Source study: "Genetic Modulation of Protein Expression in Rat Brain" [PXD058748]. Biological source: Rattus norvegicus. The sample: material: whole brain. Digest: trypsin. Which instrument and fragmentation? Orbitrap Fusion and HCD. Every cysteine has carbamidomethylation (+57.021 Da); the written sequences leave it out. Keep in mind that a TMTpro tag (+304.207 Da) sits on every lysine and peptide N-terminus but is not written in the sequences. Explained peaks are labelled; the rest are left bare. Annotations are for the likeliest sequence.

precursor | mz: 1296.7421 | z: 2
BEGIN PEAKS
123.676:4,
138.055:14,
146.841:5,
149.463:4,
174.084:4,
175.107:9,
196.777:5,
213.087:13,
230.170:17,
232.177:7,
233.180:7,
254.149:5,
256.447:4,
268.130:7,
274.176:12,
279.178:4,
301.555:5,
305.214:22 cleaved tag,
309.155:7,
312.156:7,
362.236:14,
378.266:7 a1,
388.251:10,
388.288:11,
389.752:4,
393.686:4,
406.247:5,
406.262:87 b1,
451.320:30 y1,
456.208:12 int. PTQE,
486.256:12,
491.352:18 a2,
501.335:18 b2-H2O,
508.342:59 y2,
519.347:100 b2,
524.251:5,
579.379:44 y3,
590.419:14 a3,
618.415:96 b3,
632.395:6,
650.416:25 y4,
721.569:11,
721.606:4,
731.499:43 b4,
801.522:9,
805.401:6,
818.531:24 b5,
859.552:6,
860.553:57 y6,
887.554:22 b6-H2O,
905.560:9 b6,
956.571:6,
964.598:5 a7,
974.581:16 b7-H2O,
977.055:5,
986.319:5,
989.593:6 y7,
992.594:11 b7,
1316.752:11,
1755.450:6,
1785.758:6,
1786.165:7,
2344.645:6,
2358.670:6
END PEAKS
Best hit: TLVLSSSPTSPTQEPLAAGK
Match confidence: 0.99
Other possibilities: none in contention
Formula: C102[13C]14H196N24[15N]4O37; Precursor mass error: +1.1 ppm; Intensity explained: 70%; Bonds covered: 13 of 19; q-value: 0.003; From protein: Rab-3A-interacting protein (Rab3ip, Q62739); Neutral mass: 2591.470 Da